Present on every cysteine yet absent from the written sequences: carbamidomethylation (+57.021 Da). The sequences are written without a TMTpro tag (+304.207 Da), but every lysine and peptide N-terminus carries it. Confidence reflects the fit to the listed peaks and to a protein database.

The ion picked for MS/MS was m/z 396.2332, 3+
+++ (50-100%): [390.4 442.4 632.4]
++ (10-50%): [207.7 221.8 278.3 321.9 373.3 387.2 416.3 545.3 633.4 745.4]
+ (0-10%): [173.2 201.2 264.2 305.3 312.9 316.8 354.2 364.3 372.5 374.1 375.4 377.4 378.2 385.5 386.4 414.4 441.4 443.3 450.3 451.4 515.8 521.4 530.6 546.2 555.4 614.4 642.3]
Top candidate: HISEQLR [high]; alternatively HLSEQLR [very low]
The I/L forms fit the peaks equally well.
Mods: only the fixed ones; Monoisotopic mass: 1185.6791 Da
Peak assignments for the first candidate:
ion	m/z
b(1)	442.4
precursor-H2O(3+)	390.4
y(5)	632.4
b(3)(2+)	321.9
y(6)(2+)	373.3
y(4)	545.3
b(1)(2+)	221.8
b(2)(2+)	278.3
y(5) M+1	633.4
y(3)	416.3
y(6)	745.4
b(1) M+1	443.3
b(5)(2+)	450.3
b(4)(2+)	386.4
a(1)	414.4
y(4) M+1	546.2
b(2)	555.4
y(5)(2+)	316.8
b(3)	642.3

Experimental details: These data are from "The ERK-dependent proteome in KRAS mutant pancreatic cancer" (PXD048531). Source species: Homo sapiens. The study maps ERK-dependent protein and phosphosite changes in KRAS mutant pancreatic cancer cell lines treated with the selective ERK1/2 inhibitor SCH772984 or DMSO for 1 and 24 h. Each cell line forms one TMTpro 16-plex set (quadruplicates per condition and time), fractionated by high-pH reversed phase and analysed for global proteome and Fe-NTA/TiO2-enriched phosphoproteome. Sample conditions: material: cultured cells; health: pancreatic ductal adenocarcinoma (KRAS mutant); extract: total peptides (global proteome); multiplexed conditions: SCH772984 1 uM vs vehicle (DMSO), 1 h and 24 h; fraction: 15. The sample was digested using trypsin. Run on Orbitrap Fusion Lumos, fragmented with CID. MS2 resolution: low (0.5 m/z tolerance).